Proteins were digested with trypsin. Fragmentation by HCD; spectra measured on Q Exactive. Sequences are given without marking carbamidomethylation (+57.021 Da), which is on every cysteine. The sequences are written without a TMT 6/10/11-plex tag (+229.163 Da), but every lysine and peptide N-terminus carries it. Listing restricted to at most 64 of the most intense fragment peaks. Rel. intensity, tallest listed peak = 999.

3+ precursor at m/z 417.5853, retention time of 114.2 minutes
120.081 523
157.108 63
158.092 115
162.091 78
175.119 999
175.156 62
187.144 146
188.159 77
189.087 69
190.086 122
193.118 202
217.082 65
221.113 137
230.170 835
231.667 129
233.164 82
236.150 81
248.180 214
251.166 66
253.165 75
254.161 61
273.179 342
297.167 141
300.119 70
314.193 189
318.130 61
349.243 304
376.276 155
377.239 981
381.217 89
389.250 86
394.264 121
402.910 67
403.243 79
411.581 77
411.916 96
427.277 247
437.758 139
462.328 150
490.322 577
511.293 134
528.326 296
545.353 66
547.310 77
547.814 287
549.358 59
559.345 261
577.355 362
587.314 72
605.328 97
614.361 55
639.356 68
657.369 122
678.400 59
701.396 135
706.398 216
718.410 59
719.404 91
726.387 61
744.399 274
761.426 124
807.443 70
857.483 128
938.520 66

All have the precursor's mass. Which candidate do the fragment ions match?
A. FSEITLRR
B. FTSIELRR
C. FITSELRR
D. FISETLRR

D, sequence FISETLRR. Number of matched b and y ions: 7 for A, 5 for B, 8 for C and 11 for D.

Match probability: 99%
Annotated peaks:
  120.08 Imm-F
  157.11 y1-H2O
  158.09 y1-NH3
  175.12 y1
  189.09 int. SE-CO
  217.08 int. SE
  230.17 cleaved tag
  273.18 y4^2
  300.12 int. SET-H2O
  314.19 y2-NH3
  318.13 int. SET
  349.24 a1
  377.24 b1
  381.22 y6^2
  411.58 parent-H2O^3
  411.92 parent-H2O^3 13C
  427.28 y3-NH3
  437.76 y7^2
  462.33 a2
  490.32 b2
  528.33 y4-NH3
  545.35 y4
  549.36 a3
  559.35 b3-H2O
  577.36 b3
  657.37 y5-NH3
  678.40 a4
  706.40 b4
  744.40 y6-NH3
  761.43 y6
  807.44 b5
  857.48 y7-NH3